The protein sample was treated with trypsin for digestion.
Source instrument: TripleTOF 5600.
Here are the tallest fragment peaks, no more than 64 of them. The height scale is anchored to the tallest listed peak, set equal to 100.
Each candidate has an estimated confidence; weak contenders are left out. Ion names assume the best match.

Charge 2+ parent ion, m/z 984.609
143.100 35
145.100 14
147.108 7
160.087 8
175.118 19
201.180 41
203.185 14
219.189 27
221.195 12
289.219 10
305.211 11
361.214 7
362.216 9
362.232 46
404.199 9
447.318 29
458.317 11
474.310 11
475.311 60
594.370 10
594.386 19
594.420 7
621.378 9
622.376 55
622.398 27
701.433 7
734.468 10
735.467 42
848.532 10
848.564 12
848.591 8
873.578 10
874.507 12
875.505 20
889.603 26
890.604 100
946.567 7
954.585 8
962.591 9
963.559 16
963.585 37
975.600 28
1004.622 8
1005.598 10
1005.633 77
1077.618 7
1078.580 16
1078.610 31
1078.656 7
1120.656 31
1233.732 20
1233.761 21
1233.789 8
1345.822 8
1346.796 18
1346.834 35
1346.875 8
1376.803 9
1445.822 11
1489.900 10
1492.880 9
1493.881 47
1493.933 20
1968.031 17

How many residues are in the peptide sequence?
Length: 12 residues.

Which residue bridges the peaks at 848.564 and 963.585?
A gap of 115.021 fits aspartate (D), residue mass 115.027.

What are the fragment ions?
y1 +R: 175.12
y4 +GIL: 458.32
y5 +K(itraq8): 890.60
y6 +D: 1005.63
y7 +D: 1120.66
y8 +I: 1233.73
y9 +I: 1346.83
y10 +F: 1493.88
b1 +(itraq8)-G: 362.23
b2 +L: 475.31
b3 +F: 622.38
b4 +I: 735.47
b5 +I: 848.56
b6 +D: 963.59
b7 +D: 1078.61
y5-NH3: 873.58
b8-H2O: 1492.88
a2: 447.32
a3: 594.39
precursor-H2O^2: 975.60
whole tag: 305.21

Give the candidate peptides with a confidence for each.
(itraq8)-GLFIIDDK(itraq8)GILR 0.99

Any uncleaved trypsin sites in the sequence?
It contains 1, located after K8.

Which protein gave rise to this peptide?
Peroxiredoxin-1 (Prdx1, P35700), residues 129 to 140.

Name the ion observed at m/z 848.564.
Peak m/z 848.564 -> b5: the first 5 residues (GLFII), charge 1+.